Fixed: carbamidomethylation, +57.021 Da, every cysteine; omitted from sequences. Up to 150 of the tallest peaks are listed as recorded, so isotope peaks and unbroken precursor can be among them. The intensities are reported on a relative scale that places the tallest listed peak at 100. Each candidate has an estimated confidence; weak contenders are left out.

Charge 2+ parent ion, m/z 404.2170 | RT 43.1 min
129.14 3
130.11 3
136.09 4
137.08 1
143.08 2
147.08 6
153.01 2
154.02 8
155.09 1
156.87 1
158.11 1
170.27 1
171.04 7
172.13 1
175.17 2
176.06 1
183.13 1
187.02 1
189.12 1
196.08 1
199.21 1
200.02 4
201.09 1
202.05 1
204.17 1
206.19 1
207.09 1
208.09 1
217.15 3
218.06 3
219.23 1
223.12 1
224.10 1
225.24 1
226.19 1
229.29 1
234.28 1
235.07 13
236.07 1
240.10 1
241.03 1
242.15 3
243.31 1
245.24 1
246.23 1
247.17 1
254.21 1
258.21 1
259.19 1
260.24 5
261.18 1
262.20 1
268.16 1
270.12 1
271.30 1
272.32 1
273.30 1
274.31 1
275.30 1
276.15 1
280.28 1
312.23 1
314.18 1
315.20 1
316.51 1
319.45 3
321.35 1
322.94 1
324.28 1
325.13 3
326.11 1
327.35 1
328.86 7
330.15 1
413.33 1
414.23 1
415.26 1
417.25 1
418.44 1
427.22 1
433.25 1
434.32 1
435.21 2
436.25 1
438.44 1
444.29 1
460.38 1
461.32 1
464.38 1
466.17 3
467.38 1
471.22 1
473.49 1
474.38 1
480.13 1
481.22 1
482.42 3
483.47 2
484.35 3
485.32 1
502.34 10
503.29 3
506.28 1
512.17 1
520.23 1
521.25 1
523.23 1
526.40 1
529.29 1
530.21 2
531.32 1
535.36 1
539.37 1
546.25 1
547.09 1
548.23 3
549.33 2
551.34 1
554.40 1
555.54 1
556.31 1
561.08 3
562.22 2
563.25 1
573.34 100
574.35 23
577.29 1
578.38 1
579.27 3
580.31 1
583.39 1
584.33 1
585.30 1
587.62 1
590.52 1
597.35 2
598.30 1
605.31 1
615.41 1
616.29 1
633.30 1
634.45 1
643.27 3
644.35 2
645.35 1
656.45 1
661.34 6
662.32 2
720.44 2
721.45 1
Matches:
* SM(+15.99)AELLK 0.99
PTMs: oxidation on M2
Formula: C34H62N8O12S
Monoisotopic mass: 806.4208 Da
Mass error: -1.7 ppm
Bonds covered: 6 of 6
Source protein: L-glutamate gamma-semialdehyde dehydrogenase (B9G79_12515, A0A1Z3NA48)
Location: 437-443
Protein's organism: Bdellovibrio bacteriovorus
Measured neutral mass: 806.419 Da
Peak labels: y1 = 147.08, y2 = 260.24, y4 = 502.34, y5 = 573.34, y6 = 720.44, b2 = 235.07, b4 = 435.21, b5 = 548.23, b6 = 661.34, y1-H2O = 129.14, y1-NH3 = 130.11, y2-H2O = 242.15, y4-H2O = 484.35, b2-H2O = 217.15, b5-H2O = 530.21, b6-H2O = 643.27, b4 iso1 = 436.25, y4-H2O iso1 = 485.32, y4 iso1 = 503.29, b5-H2O iso1 = 531.32, b5 iso1 = 549.33, y5 iso1 = 574.35, b6-H2O iso1 = 644.35, b6 iso1 = 662.32, y6 iso1 = 721.45

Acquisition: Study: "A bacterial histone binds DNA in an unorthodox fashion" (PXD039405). Sample conditions: organism: Bdellovibrio bacteriovorus; material: cells; extract: sucrose gradient top fraction (soluble cytosolic proteins); method: LTQ Orbitrap Velos, CID, 120 min stepped gradient. Protease for the digest: trypsin. MS/MS fragmentation: CID. MS2 resolution: low (0.5 m/z tolerance).